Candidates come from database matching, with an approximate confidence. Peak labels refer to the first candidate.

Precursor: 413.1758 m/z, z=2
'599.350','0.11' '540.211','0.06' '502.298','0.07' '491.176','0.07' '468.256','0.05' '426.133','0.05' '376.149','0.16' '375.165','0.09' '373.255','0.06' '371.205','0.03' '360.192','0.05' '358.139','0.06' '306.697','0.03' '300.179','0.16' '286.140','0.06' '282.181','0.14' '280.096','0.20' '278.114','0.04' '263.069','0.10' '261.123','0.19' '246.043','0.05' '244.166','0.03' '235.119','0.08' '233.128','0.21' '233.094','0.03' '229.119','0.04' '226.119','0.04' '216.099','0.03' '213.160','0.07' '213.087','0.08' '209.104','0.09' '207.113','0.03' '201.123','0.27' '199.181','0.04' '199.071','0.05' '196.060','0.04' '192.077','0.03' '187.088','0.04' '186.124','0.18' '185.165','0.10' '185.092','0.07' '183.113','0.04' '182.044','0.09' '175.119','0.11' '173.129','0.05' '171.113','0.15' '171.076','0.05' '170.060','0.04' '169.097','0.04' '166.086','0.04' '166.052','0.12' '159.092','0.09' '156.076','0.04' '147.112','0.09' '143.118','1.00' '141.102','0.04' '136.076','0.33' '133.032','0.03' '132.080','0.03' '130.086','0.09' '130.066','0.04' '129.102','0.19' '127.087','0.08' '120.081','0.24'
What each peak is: 166.052: y1, 280.096: y2, 540.211: y4, 171.113: b2, 286.140: b3, 216.099: y2-64, 263.069: y2-17, 426.133: y3-17, 143.118: a2, 375.165: PYN internal, 376.149: DPY internal, 136.076: Y immonium
Likeliest peptide: GLDPYNM[+15.9949]
Match probability: 40%

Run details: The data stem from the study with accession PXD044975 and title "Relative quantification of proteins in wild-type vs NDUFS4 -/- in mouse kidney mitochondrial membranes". The sample was sourced from Mus musculus. Kidney mitochondrial membranes (20 µg) digested with trypsin in 0.5% deoxycholate for 48 h; deoxycholate removed by ethyl acetate extraction; nano C18 reverse-phase LC, 84 min gradient; Q Exactive Plus, HCD top-10 DDA, label-free. Recorded for this sample: material: kidney mitochondrial membranes; genotype: wild type; health: healthy; time: age 4-5 weeks. Enzyme used for proteolysis: trypsin. The spectra were recorded with HCD fragmentation.